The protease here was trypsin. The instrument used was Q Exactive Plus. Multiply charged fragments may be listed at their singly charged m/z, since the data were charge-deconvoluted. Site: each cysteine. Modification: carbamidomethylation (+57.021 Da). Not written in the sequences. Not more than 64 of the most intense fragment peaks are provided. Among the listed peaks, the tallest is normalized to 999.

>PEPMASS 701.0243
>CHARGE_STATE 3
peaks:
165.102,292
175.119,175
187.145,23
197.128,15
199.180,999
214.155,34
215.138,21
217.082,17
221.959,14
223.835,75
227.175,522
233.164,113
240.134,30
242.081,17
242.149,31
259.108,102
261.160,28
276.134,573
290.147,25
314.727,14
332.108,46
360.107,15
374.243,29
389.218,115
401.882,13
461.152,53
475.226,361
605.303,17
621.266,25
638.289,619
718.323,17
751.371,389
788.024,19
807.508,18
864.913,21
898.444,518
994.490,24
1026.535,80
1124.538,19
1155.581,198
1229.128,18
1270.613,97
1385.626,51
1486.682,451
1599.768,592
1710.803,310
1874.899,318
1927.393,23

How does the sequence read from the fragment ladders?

The precursor at m/z 701.0243 with charge 3+ has a neutral mass of 2100.051 Da.

Here is the y series, read from the C-terminus and starting from water plus a proton (19.018):
y1 175.119: +156.101 = R
y2 290.147: +115.028 = D
y4 475.226: +185.079 = a gap that could be A + N, or G + Q
y5 638.289: +163.063 = Y
y6 751.371: +113.082 = L/I
y7 898.444: +147.073 = F
y8 1026.535: +128.091 = K
y9 1155.581: +129.046 = E
y10 1270.613: +115.032 = D
y11 1385.626: +115.013 = D
y12 1486.682: +101.056 = T
y13 1599.768: +113.086 = L/I
y15 1874.899: +275.131 = a gap that could be F + Q, or K + M(+15.99)
How far from the last y ion to MH+? 226.16 = tentatively L/I + L/I

b ladder from the N-terminus, baseline proton = 1.007:
b2 227.175: +226.168 = tentatively L/I + L/I
b3 374.243: +147.068 = F

b 374.243 plus y 1599.768 differs from the neutral mass plus two protons by 128.05 = Q

Partial sequence: [226.168 Da]FQLTDDEKFLY[185.079 Da]DR. Any L could be I.

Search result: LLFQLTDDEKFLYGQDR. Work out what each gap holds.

LL weighs 226.168, for the gap of 226.168.
GQ weighs 185.080, for the gap of 185.079.
The whole peptide comes to 2100.053 Da, against 2100.051 measured.

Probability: 99%
Matched peaks: {"175.119": "y1", "187.145": "int. LT-CO", "197.128": "int. LT-H2O", "199.180": "a2", "214.155": "int. QL-CO", "215.138": "int. LT", "217.082": "int. TD", "227.175": "b2", "233.164": "int. LF-CO", "242.149": "int. QL", "261.160": "int. LF", "276.134": "int. FQ", "290.147": "y2", "332.108": "int. TDD", "360.107": "int. DDE", "374.243": "b3", "389.218": "int. LFQ", "461.152": "int. TDDE", "475.226": "y4", "621.266": "y5-NH3", "638.289": "y5", "751.371": "y6", "898.444": "y7", "994.490": "y16++", "1026.535": "y8", "1155.581": "y9", "1270.613": "y10", "1385.626": "y11", "1486.682": "y12", "1599.768": "y13", "1710.803": "y14-NH3", "1874.899": "y15"}